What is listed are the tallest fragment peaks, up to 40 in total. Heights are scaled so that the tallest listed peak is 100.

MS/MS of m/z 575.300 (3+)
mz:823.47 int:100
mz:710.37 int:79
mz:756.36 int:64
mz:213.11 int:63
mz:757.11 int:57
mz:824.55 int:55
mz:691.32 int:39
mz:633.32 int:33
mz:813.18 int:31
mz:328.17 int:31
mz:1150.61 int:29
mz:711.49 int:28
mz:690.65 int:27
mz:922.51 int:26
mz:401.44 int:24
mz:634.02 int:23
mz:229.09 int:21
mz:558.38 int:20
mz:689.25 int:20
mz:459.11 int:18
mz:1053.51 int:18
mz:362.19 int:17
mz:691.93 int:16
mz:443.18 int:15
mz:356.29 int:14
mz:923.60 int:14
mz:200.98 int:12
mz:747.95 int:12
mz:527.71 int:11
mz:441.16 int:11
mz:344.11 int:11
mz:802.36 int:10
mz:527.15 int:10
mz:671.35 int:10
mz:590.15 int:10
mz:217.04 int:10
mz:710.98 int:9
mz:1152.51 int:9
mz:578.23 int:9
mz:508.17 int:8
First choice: VLMDDPMVLHGDIIR - 99%
Mods: none; Formula: C75H126N20O22S2; Bonds covered: 9 of 14; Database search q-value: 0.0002; Observed mass: 1722.878 Da
What each peak is:
213.11 → b2
344.11 → b3
401.44 → y3 or b7^2
441.16 → b4-H2O
459.11 → b4
508.17 → b9^2
527.71 → y9^2
633.32 → y11^2
671.35 → b6
691.32 → y12^2
710.37 → y6
756.36 → y13^2
802.36 → b7
813.18 → y14^2
823.47 → y7
824.55 → y7 iso1
922.51 → y8
923.60 → y8 iso1
1053.51 → y9
1150.61 → y10

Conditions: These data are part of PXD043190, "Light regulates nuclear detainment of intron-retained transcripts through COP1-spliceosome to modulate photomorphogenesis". Material from Arabidopsis thaliana was analysed. Sample details: genotype: DCS6 overexpression (YFP tag); treatment: immunoprecipitation bait DCS6 (YFP tag). Peptides were generated by digestion with trypsin. Instrument used: Orbitrap Fusion. Fragmentation used: HCD. Expect fragment mass errors of up to 0.5 m/z.